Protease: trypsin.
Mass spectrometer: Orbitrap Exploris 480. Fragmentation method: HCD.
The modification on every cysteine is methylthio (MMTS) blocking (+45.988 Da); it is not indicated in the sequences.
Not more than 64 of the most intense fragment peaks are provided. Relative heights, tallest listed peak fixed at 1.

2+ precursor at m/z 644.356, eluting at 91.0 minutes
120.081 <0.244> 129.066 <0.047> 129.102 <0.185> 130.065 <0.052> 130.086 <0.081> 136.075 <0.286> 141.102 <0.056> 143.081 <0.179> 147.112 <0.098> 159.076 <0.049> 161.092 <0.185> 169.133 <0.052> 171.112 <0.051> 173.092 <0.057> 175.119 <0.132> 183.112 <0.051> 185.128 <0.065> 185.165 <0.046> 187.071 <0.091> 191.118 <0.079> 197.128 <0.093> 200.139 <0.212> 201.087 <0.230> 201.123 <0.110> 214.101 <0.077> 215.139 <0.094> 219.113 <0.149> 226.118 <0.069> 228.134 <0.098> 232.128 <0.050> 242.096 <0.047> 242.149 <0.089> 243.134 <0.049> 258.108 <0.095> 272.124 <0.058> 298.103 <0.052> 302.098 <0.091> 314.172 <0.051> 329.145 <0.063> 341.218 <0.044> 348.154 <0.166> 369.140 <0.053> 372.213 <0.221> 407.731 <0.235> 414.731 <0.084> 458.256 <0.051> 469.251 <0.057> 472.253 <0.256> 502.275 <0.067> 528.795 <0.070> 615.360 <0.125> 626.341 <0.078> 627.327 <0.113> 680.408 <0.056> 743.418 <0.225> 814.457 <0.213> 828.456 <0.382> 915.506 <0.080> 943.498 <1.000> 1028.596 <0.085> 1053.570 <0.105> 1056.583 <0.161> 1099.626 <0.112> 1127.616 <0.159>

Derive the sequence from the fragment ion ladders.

A precursor at m/z 644.356 with charge 2+ means a neutral mass of 1286.697 Da.

b series, N-terminal residue first, counted from a proton (1.007):
b? 502.275: +501.268 = a gap that this step does not resolve
b? 615.360: +113.085 = L/I
b? 743.418: +128.058 = Q
b? 814.457: +71.039 = A
b? 943.498: +129.041 = E
b? 1056.583: +113.085 = L/I
b? 1127.616: +71.033 = A
From the final b ion to the whole peptide (MH+ minus water): 142.08 = possibly A + A

That gives <501.268>LQAELA<142.08>; these steps do not settle the rest. Any L could be I.

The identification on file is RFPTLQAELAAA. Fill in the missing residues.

501.268 Da is RFPT, whose residues add up to 501.270.
142.08 Da is AA, whose residues add up to 142.074.
The peptide's calculated mass is 1286.698 Da.

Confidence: 0.99
Identified fragments: 120.081 imm. F | 143.081 y2-H2O | 161.092 y2 | 232.128 y3 | 314.172 int(AEL) | 329.145 int(QAE) | 372.213 b6++ | 407.731 b7++ | 472.253 b8++ | 502.275 b4 | 528.795 b9++ | 615.360 b5 | 743.418 b6 | 814.457 b7 | 915.506 a8 | 943.498 b8 | 1056.583 b9 | 1099.626 a10 | 1127.616 b10